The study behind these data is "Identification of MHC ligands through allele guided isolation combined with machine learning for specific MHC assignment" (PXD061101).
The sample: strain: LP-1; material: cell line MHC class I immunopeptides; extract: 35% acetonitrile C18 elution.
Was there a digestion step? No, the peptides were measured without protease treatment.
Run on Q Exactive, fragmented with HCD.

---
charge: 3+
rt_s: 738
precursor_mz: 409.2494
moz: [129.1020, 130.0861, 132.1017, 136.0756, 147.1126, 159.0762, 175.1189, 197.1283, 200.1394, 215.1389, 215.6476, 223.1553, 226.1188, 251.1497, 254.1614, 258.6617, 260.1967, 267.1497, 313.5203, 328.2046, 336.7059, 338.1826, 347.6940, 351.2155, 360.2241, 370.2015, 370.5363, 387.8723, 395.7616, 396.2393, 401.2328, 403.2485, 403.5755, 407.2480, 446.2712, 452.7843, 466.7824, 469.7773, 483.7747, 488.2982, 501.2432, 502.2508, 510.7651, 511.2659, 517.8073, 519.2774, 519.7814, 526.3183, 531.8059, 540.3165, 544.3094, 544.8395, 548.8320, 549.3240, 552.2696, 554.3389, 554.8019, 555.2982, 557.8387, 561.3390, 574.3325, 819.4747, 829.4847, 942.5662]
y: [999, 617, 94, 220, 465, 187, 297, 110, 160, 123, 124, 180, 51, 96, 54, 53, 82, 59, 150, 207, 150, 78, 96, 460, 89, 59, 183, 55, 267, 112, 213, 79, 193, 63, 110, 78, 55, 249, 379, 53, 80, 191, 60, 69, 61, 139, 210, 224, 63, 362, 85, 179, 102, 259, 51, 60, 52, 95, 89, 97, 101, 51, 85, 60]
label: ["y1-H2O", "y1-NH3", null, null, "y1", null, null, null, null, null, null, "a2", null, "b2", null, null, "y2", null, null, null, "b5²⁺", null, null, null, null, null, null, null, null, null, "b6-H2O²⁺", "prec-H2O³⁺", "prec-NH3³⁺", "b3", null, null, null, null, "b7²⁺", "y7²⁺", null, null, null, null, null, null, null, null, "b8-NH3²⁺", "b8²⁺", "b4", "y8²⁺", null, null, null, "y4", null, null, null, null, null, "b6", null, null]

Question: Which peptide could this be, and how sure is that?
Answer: HIRHKFFLK (99%)

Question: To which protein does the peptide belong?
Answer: 5'-3' exoribonuclease 1 (XRN1, Q8IZH2), residues 664 to 672.